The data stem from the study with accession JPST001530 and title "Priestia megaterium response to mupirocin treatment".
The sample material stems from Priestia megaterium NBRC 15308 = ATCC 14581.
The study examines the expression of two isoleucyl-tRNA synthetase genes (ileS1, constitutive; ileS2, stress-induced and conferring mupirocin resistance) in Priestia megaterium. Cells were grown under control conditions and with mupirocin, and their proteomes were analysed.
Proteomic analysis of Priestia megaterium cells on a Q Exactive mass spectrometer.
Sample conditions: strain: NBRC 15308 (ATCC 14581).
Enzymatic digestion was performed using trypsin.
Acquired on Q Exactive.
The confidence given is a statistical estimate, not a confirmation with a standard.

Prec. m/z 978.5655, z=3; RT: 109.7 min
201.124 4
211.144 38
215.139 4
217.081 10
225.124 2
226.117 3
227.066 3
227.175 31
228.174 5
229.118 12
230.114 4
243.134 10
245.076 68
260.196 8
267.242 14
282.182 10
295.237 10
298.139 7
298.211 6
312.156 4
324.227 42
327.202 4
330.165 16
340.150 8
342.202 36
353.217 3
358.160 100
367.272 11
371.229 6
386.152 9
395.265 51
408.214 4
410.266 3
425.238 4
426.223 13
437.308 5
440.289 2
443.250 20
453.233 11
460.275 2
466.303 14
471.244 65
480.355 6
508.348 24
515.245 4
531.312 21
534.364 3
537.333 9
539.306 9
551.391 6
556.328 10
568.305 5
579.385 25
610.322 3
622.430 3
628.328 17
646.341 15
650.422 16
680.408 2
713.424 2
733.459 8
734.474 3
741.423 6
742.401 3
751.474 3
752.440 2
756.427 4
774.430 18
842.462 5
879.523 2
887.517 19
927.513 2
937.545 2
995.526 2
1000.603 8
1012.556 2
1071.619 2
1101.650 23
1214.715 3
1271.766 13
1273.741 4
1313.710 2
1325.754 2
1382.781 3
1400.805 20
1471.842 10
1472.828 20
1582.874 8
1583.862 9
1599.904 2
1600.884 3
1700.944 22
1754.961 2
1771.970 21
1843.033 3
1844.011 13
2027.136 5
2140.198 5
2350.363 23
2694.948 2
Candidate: LIDEIPIIALAATQAEGITIIKDAAELK
Confidence in the match: very high
PTMs: none; Molecular formula: C133H229N31O42; Theoretical neutral mass: 2932.6736 Da; Share of listed intensity explained: 61%; Bonds covered: 21 of 27; Source protein: 3-phosphoshikimate 1-carboxyvinyltransferase (aroA, A0A0B6AW60); Organism: Priestia megaterium
Labelled peaks:
260.196	y2
460.275	y4
531.312	y5
646.341	y6
774.430	y7
887.517	y8
1000.603	y9
1101.650	y10
1271.766	y12
1400.805	y13
1471.842	y14
1599.904	y15
1700.944	y16
1771.970	y17
1843.033	y18
2027.136	y20
2140.198	y21
2350.363	y23
227.175	b2
342.202	b3
471.244	b4
371.229	y3-H2O
443.250	y4-NH3
628.328	y6-H2O
756.427	y7-H2O
1382.781	y13-H2O
1582.874	y15-NH3
842.462	y16-NH3²⁺
1754.961	y17-NH3
453.233	b4-H2O
298.211	int. IIA
324.227	int. IPI
327.202	int. ALAA
340.150	int. IDE-H2O
358.160	int. IDE
395.265	int. PIIA
437.308	int. IPII
508.348	int. PIIAL
579.385	int. PIIALA